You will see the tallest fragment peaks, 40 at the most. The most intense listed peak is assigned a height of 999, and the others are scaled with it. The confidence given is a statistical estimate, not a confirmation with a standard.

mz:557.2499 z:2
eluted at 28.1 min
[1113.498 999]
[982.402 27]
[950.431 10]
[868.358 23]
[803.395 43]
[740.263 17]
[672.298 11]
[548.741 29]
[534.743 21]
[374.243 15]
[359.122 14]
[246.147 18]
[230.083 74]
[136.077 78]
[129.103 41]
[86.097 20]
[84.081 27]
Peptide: YM[Oxidation]DDQAKNL
Posterior probability: 0.99
Next best: none in contention
PTMs: oxidation on M2
Calculated mass: 1112.4808 Da
Intensity explained: 89%
Backbone bonds with an ion: 5 of 8
From protein: Collagen alpha-2(V) chain (COL5A2, P05997)
Protein positions: 1411-1419
Protein's organism: Homo sapiens
Fragment ions: 246.147 y2, 374.243 y3, 803.395 y7, 950.431 y8, 740.263 b6, 868.358 b7, 982.402 b8, 548.741 precursor-NH3^2+, 1113.498 precursor, 84.081 immonium K-NH3, 86.097 immonium L/I, 136.077 immonium Y

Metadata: The sample derives from Homo sapiens. Experimental condition: run type: fraction series; strain: SK-N-MC expressing HLA-A*02:01; material: cells; health: Ewing sarcoma; treatment: untreated; extract: HLA class I peptides (bb7.2 immunoprecipitation); fraction: 3. Protease treatment was omitted before the peptides were measured. Acquisition was done on Orbitrap Fusion.